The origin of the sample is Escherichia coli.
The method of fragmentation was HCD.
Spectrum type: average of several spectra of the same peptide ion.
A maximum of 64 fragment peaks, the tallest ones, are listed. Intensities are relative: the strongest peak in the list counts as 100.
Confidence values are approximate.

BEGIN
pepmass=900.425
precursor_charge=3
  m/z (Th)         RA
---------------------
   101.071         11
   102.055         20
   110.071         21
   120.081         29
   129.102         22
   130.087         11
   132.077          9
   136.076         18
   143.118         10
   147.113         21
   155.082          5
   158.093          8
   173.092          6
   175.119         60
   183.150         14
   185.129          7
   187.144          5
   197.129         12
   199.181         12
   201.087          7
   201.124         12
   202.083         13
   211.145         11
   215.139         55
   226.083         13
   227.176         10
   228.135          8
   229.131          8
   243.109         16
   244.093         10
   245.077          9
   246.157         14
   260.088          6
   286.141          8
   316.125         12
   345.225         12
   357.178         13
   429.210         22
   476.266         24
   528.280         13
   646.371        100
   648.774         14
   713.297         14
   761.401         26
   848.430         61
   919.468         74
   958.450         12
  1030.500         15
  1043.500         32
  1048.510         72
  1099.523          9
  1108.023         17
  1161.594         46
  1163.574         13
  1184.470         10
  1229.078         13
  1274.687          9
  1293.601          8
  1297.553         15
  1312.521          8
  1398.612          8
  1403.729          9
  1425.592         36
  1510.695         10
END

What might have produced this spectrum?
IENQEGLNNFDEILEASDGIMVAR with a sodium ion in place of a proton (+21.982 Da); the site is not settled, near certain, 99%

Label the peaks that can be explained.
646.371 y6, 919.468 y9, 1048.510 y10, 848.430 y8, 175.119 y1, 215.139 a2, 1161.594 y11, 1425.592 b12, 1043.500 y19(2+), 120.081 imm(F), 761.401 y7, 476.266 y4, 102.055 imm(E), 1108.023 y20(2+), 243.109 int. NQ, 1030.500 y10-H2O, 246.157 y2, 1229.078 y22(2+), 226.083 int. EN-H2O, 357.178 b3, 199.181 int. IL-CO, 345.225 y3, 958.450 y17(2+), 101.071 imm(Q), 227.176 int. IL, 244.093 int. EN, 1403.729 y13, 1274.687 y12, 229.131 y2-NH3, 286.141 int. DGI, 158.093 y1-NH3, 228.135 int. LN, 1293.601 y23(2+), 201.087 int. EA, 173.092 int. EA-CO, 260.088 int. SDG

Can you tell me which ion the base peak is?
The peak at m/z 646.371 belongs to y6, i.e. the last 6 residues (GIMVAR), charge 1+.

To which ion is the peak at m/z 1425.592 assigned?
The m/z 1425.592 peak is b12, meaning the first 12 residues (IENQEGLNNFDE), charge 1+.